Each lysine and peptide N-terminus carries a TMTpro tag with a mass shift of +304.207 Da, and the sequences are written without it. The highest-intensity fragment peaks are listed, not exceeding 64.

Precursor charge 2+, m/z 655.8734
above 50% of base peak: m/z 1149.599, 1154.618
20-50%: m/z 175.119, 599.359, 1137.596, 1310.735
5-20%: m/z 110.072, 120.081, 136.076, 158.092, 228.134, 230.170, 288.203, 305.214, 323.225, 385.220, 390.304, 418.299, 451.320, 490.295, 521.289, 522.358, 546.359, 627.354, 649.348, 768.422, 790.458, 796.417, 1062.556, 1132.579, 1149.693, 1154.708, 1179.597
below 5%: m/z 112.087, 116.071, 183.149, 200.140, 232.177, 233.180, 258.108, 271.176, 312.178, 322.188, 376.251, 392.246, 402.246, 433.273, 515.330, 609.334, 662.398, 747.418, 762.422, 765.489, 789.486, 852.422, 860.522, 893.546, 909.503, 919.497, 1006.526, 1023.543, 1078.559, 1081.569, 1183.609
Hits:
#1 SEQFINLR | 99%
Monoisotopic mass: 1309.7315 Da
Backbone bonds with an ion: 7 of 7
Protein match: Calpain-1 catalytic subunit (CAPN1, P07384)
Protein positions: 474-481
Protein's organism: Homo sapiens
Measured neutral mass: 1309.732 Da
Peaks accounted for: y1 at 175.12; prec at 1310.74; b4 at 796.42; b3 at 649.35; imm(F) at 120.08; y6 at 790.46; intact tag at 305.21; y1-NH3 at 158.09; y3-NH3 at 385.22; b2 at 521.29; a4 at 768.42; y2 at 288.20; y2-NH3 at 271.18; b6-NH3 at 1006.53; b6 at 1023.54; imm(R-NH3) at 112.09; b5 at 909.50; y3 at 402.25; y5 at 662.40; y7 at 919.50; b1 at 392.25; y4 at 515.33

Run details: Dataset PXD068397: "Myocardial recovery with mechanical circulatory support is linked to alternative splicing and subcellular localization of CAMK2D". The analysed material came from Homo sapiens. enzyme=trypsin. Note that the instrument was Q Exactive HF-X. The peak lists were processed by MaxQuant, which moves fragments of known charge to their 1+ m/z.